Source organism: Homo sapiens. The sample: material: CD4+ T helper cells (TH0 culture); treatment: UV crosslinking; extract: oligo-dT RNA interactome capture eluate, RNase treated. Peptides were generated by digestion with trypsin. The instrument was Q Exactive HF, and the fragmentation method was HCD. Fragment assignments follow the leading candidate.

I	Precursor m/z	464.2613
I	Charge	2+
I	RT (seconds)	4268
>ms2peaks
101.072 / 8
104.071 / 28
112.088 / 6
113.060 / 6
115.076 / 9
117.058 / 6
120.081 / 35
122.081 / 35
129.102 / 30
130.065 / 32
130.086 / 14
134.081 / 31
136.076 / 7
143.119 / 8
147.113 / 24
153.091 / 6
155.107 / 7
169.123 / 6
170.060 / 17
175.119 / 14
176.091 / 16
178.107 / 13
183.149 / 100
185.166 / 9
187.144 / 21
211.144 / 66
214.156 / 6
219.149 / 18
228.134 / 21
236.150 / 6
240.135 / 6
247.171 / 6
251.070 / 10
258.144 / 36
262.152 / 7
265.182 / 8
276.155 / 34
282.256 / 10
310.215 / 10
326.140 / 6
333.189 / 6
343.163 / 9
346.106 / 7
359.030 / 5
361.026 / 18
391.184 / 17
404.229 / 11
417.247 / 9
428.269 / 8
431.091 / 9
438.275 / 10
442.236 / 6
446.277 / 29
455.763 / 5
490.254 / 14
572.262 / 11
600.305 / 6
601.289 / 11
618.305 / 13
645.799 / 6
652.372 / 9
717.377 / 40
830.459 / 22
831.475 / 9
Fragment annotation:
ion	m/z
y1 +K	147.113
y2 +E	276.155
y3 +D	391.184
y4 +V	490.254
y5 +Q	618.305
y6 +V	717.377
y7 +L	830.459
b2 +PL	211.144
b3 +V	310.215
b4 +Q	438.275
b6 +VD	652.372
y1-18	129.102
y1-17	130.086
y2-18	258.144
y5-18	600.305
y5-17	601.289
a2	183.149
VQ internal	228.134
QVD internal	343.163
imm Q	101.072
Proposed sequence: PLVQVDEK
Confidence in the match: almost certain
Modifications: none | Molecular formula: C41H70N10O14 | Error: +0.8 ppm | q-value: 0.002 | Protein match: La-related protein 4B (LARP4B, Q92615) | Residues: 218-225 | Organism: Homo sapiens | Observed mass: 926.508 Da | Cleavage: one end was not made by the enzyme | Stretches of unproven order: none